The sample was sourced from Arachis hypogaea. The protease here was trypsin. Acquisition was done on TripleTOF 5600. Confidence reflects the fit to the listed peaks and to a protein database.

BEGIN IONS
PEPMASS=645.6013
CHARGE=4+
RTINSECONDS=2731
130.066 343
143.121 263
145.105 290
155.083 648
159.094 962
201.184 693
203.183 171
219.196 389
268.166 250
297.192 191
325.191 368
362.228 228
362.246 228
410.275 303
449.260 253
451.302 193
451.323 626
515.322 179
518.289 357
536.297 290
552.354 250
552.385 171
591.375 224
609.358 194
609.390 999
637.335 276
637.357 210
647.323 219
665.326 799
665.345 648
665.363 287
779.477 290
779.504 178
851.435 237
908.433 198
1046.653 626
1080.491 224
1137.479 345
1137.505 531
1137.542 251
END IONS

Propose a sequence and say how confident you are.
1. (itraq8)-GSSEWGGDGLIGLPGLGLGTK(itraq8)	0.99

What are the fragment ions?
155.083 [PG internal]; 159.094 [imm. W]; 268.166 [GLP internal]; 362.228 [b1+]; 449.260 [b2+]; 451.323 [y1+]; 515.322 [y8-NH3++]; 518.289 [b3-H2O+]; 536.297 [b3+]; 591.375 [y3-H2O+]; 609.390 [y3+]; 647.323 [b4-H2O+]; 665.345 [b4+]; 779.504 [y5+]; 851.435 [b5+]; 908.433 [b6+]; 1046.653 [y8+]; 1080.491 [b8+]; 1137.505 [b9+]

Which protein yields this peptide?
PUM-HD domain-containing protein (Ahy_A08g039146, A0A445BVE3), residues 189 to 209; the same sequence is also encoded elsewhere (other genes: 3).

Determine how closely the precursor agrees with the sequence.
Using the theoretical m/z of 645.6127, one obtains an error of -17.6 ppm.

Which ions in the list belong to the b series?
b1, b2, b3, b4, b5, b6, b8 and b9.

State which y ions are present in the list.
y1, y3, y5 and y8.